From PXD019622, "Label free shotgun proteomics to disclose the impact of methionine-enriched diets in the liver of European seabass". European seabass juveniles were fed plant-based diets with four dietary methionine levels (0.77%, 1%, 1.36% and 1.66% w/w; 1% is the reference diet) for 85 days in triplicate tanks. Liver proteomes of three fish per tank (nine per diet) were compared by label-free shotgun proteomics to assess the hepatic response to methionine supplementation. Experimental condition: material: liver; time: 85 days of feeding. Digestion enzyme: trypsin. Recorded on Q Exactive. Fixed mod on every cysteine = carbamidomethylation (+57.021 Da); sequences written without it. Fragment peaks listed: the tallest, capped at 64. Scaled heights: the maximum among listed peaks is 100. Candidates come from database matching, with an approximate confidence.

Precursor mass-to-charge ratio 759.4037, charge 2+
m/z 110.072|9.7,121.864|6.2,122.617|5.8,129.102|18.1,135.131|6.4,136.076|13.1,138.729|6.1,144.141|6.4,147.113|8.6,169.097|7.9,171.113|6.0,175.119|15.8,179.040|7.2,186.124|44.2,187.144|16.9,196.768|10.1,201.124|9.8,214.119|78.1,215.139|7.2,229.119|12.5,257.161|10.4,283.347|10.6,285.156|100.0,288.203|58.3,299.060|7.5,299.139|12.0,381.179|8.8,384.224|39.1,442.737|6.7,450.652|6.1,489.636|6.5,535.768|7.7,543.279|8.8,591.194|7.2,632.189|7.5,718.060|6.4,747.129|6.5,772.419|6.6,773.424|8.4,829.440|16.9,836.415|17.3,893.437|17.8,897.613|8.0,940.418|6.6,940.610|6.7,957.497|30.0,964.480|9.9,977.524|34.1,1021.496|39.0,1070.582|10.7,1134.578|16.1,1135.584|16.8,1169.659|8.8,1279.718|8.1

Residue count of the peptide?
16 residues long.

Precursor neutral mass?
The value is 1516.793 Da, the product of (m/z − 1.00728) and 2.

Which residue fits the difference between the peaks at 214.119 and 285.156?
The spacing comes out at 71.037. That corresponds to alanine (A), residue mass 71.037.

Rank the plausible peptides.
NVAVIGAGPSGLTSM(+15.99)K (99%)

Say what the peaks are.
285.156 b3, 214.119 b2, 186.124 a2, 384.224 b4, 1021.496 y11, 957.497 y11-CH4SO, 129.102 y1-H2O, 893.437 y9, 836.415 y8, 187.144 internal LT-CO, 829.440 y9-CH4SO, 1135.584 y12 iso1, 1134.578 y12, 1070.582 y12-CH4SO, 257.161 a3, 964.480 y10, 381.179 y3, 543.279 internal PSGLTS, 147.113 y1, 215.139 internal LT, 772.419 y8-CH4SO, 171.113 internal VA

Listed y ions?
y1, y3, y8, y9, y10, y11 and y12.

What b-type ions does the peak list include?
b2, b3 and b4.